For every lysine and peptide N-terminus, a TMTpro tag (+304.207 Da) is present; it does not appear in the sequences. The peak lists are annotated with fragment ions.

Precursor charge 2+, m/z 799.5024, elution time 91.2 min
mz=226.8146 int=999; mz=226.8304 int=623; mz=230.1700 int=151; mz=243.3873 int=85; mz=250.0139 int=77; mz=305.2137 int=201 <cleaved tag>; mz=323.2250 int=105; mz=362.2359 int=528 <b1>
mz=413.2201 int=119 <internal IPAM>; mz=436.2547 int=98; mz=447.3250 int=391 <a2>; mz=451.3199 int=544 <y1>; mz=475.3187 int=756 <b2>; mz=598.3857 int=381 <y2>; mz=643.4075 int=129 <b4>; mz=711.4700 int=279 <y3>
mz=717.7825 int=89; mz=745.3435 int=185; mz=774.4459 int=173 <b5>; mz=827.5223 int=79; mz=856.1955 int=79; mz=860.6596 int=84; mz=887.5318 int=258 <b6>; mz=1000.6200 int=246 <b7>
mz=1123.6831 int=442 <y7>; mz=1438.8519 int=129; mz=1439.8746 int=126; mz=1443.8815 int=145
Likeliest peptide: GIPAMLLFK (99%)
Modifications: only the fixed ones
Elemental formula: C64[13C]14H130N12[15N]4O16S
Mass error: -1.3 ppm
Bond coverage: 7 of 8
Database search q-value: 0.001

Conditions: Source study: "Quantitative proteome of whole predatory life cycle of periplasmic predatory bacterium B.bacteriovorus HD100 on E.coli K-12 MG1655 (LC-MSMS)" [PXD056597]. The sample is from Bdellovibrio bacteriovorus HD100. Sample details: strain: HD100 and K-12 MG1655; material: cell pellet; genotype: wild type; medium: Ca/HEPES buffer. Digestion: trypsin. Note that the instrument was Orbitrap Fusion Lumos.